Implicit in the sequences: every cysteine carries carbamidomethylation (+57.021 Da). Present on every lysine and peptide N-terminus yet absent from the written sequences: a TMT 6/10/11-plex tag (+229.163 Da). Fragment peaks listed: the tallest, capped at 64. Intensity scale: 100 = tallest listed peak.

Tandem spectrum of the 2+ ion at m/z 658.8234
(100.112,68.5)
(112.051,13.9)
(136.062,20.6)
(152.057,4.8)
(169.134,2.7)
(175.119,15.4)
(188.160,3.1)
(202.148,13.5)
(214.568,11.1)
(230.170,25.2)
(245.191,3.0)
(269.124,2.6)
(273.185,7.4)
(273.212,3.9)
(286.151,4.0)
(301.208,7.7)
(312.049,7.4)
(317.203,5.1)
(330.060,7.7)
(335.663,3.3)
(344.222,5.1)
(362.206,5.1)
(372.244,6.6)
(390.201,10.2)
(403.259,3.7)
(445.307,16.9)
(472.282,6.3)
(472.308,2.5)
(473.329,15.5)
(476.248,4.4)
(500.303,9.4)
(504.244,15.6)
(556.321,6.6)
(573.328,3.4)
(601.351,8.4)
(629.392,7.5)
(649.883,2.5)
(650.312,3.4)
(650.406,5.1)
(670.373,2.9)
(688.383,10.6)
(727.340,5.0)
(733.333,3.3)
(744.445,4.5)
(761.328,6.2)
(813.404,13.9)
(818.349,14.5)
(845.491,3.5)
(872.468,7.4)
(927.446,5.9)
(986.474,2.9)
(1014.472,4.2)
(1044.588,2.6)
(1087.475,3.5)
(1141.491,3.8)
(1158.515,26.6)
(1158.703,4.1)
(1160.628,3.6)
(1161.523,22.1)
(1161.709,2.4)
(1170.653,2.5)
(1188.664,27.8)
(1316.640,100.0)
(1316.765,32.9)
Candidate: CNPCGPVQR
ID confidence: 99%
PTMs: only the fixed ones
Elemental formula: C50[13C]4H90N17[15N]O16S2
Monoisotopic mass: 1315.6328 Da
Share of listed intensity explained: 35%
Bond coverage: 6 of 8
Protein match: Heterogeneous nuclear ribonucleoprotein L (HNRNPL, P14866)
Protein's organism: Homo sapiens
Neutral mass: 1315.632 Da
Peptide ends: one end was not made by the enzyme
Stretches of unproven order: P3-C4, P6-V7
Peak labels: y1 (175.119) | cleaved tag (230.170) | y2-NH3 (286.151) | a1 (362.206) | b1 (390.201) | a2 (476.248) | b2 (504.244) | y5 (556.321) | prec-NH3²⁺ (650.312) | a4 (733.333) | b4 (761.328) | y7 (813.404) | b5 (818.349) | y8 (927.446) | a7 (986.474) | b7 (1014.472) | prec (1316.640)

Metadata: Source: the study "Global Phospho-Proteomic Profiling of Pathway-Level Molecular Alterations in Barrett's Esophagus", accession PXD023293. The sample was obtained from Homo sapiens. Sample details: material: esophageal biopsy; multiplexed: Barrett's esophagus, paired adjacent normal and non-Barrett's control biopsies. Cleavage enzyme: trypsin. Analysis was carried out on Q Exactive HF-X. The software merged each recognised isotope cluster into one peak at charge 1.